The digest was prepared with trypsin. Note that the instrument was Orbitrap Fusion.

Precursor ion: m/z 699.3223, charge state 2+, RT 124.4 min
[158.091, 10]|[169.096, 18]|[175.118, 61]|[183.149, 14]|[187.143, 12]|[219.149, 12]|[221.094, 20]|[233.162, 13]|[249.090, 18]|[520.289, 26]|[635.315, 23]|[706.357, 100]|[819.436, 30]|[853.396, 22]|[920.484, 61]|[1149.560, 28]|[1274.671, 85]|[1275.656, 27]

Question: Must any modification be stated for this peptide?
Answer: Yes. The peptide carries the following: oxidation on M1.

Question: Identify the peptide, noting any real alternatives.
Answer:
- M[Oxidation]TNDTIADMLTR: high

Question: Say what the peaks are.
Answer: y1-NH3 = 158.091, y1 = 175.118, a2 = 221.094, b2 = 249.090, y4 = 520.289, y5 = 635.315, y6 = 706.357, y7 = 819.436, y8 = 920.484, y10 = 1149.560